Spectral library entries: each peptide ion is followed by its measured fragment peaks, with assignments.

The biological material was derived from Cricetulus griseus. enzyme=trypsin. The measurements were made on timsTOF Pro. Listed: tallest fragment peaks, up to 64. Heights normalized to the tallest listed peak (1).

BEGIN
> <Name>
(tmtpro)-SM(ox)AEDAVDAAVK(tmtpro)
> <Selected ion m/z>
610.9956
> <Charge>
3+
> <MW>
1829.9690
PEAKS
110.074:0.06
136.076:0.32
159.078:0.28
176.127:0.05
181.060:0.03
183.101:0.03
212.120:0.02
237.129:0.08
239.132:0.07
243.153:0.02
253.243:0.83
255.251:0.94
259.263:0.92
261.270:0.92
265.120:0.06
265.284:1.00
281.131:0.10
285.222:0.07
297.166:0.05
309.210:0.07
316.109:0.03
329.182:0.02
345.174:0.05
347.143:0.07
349.232:0.12
355.196:0.05
373.152:0.08
374.236:0.02
392.247:0.04 [b1]
393.208:0.02
401.318:0.02
403.157:0.02
405.228:0.04
406.254:0.02
427.696:0.03
451.320:0.18 [y1]
475.279:0.02
539.279:0.26 [b2]
546.323:0.03 [b3-CH4SO]
550.385:0.10 [y2]
568.229:0.02
582.322:0.06 [a3]
609.306:0.02
621.424:0.09 [y3]
623.284:0.02
675.351:0.02
731.316:0.03
739.360:0.10 [b4]
790.386:0.17 [b5-CH4SO]
807.492:0.08 [y5]
809.497:0.03
815.402:0.06
853.377:0.03
854.391:0.27 [b5]
861.424:0.02 [b6-CH4SO]
897.434:0.02 [a6]
906.564:0.02 [y6]
925.425:0.23 [b6]
928.423:0.02
1060.477:0.04
1063.504:0.02
1064.502:0.05
1066.569:0.03
1220.622:0.06
END
P(correct): 0.99

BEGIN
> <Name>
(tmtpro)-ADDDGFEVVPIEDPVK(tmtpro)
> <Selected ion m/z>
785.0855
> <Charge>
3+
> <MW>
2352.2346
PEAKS
120.082:0.95 [imm. F]
136.079:0.06
157.106:0.06
160.098:0.04
167.108:0.04
177.104:0.03
180.117:0.03
183.151:0.23
205.104:0.06
211.144:0.07 [internal PI]
212.109:0.03
223.157:0.04
230.167:0.09
253.244:0.81
255.252:0.86
257.254:0.80
261.270:1.00
263.276:0.87
267.290:0.77
305.219:0.03
309.111:0.03
311.162:0.08
317.178:0.05
324.228:0.05 [y3++]
337.262:0.05
345.296:0.03
401.182:0.03
440.211:0.03
451.319:0.20 [y1]
453.490:0.04
455.213:0.08 [internal PIED]
491.275:0.05 [b2]
519.230:0.03
546.238:0.04
554.206:0.03
560.274:0.03
606.304:0.09 [b3]
646.433:0.04
647.439:0.74 [y3]
663.727:0.03
718.313:0.05
721.339:0.14 [b4]
752.928:0.12
762.461:0.10 [y4]
776.479:0.05
777.356:0.07
778.352:0.83 [b5]
807.495:0.03
872.473:0.04
891.512:0.20 [y5]
897.418:0.04
925.417:0.32 [b6]
939.478:0.04
1054.465:0.44 [b7]
1084.644:0.03
1099.751:0.04
1101.168:0.06
1101.649:0.61 [y7]
1153.526:0.18 [b8]
1214.461:0.03
1252.607:0.03 [b9]
1648.120:0.05
1916.168:0.04
2445.725:0.07
END
P(correct): 0.99

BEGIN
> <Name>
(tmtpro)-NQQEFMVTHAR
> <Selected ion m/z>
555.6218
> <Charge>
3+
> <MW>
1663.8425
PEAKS
110.072:1.00 [imm. H]
120.081:0.88 [imm. F]
136.058:0.24
158.098:0.22
164.068:0.12
173.138:0.08
175.120:0.18 [y1]
181.108:0.09
187.099:0.04
195.086:0.11
203.120:0.13
205.102:0.09
209.107:0.06
211.119:0.04
223.163:0.07
229.116:0.09
231.138:0.11
239.113:0.08
241.085:0.12
243.133:0.15
246.157:0.05 [y2]
251.206:0.60
255.248:0.69
257.256:0.99
259.123:0.14
259.264:0.80
261.270:0.77
265.284:0.97
295.158:0.07
305.217:0.08 [tag ion]
306.106:0.04
331.135:0.14
333.182:0.17
355.123:0.08
366.190:0.07 [y3-NH3]
371.219:0.06
383.214:0.07 [y3]
391.261:0.07 [a1]
419.261:0.29 [b1]
436.285:0.15
441.229:0.07
467.235:0.07 [y4-NH3]
484.263:0.23 [y4]
519.319:0.09 [a2]
530.305:0.06
547.314:0.24 [b2]
548.309:0.05
564.342:0.05
566.304:0.06 [y5-NH3]
583.327:0.24 [y5]
589.301:0.04
641.320:0.05
647.382:0.06 [a3]
658.345:0.07 [b3-NH3]
675.372:0.12 [b3]
679.331:0.06
697.340:0.04 [y6-NH3]
714.371:0.40 [y6]
776.422:0.07 [a4]
787.388:0.06 [b4-NH3]
804.417:0.18 [b4]
844.412:0.07 [y7-NH3]
861.441:0.26 [y7]
990.487:0.08 [y8]
END
P(correct): 0.99